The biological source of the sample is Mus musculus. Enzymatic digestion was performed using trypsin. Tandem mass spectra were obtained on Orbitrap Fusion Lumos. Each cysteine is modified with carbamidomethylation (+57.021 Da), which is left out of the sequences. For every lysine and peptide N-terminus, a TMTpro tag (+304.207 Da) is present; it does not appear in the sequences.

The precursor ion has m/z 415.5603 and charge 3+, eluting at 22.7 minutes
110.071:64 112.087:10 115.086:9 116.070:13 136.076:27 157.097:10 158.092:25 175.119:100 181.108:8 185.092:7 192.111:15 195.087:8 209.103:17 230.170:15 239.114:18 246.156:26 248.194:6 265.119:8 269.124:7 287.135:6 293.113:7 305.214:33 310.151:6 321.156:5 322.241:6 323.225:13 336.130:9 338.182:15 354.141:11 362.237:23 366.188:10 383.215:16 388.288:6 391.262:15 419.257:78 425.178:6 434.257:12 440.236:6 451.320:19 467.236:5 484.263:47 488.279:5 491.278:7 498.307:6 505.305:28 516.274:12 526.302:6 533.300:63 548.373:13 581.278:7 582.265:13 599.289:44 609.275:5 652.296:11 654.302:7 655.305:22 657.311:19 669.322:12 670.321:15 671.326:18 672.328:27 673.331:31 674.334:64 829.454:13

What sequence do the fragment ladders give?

With m/z 415.5603 and charge 3+, the precursor has a neutral mass of 1243.659 Da.

y ladder from the C-terminus, baseline water + proton = 19.018:
y1 175.119: +156.101 = R
y2 246.156: +71.037 = A
y3 383.215: +137.059 = H
y4 484.263: +101.048 = T
y5 599.289: +115.026 = D
The gap from the last y ion to the whole peptide (MH+) is 645.38, which corresponds to a gap of unknown composition

The b ions, taken from the N-terminus, build up from a proton (1.007):
b1 419.257: +418.250 = N with the terminal +304.21
b2 533.300: +114.043 = N

Across the two ladders, b 533.300 to the complement of y 599.289: 113.08 = L/I

We match the spectrum to NNIDTHAR, calculated mass 1243.659 Da. The masses do not tell L from I, so that choice is not read from the ladders.

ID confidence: near certain, 99%
Peak annotations: 110.071 = imm H, 112.087 = imm R-NH3, 158.092 = y1-NH3+, 175.119 = y1+, 181.108 = int HA-CO, 192.111 = y3++, 209.103 = int HA, 239.114 = int TH, 246.156 = y2+, 305.214 = whole tag, 310.151 = int THA, 336.130 = int DTH-H2O, 354.141 = int DTH, 366.188 = y3-NH3+, 383.215 = y3+, 391.262 = a1+, 419.257 = b1+, 425.178 = int DTHA, 467.236 = y4-NH3+, 484.263 = y4+, 505.305 = a2+, 516.274 = b2-NH3+, 533.300 = b2+, 581.278 = y5-H2O+, 582.265 = y5-NH3+, 599.289 = y5+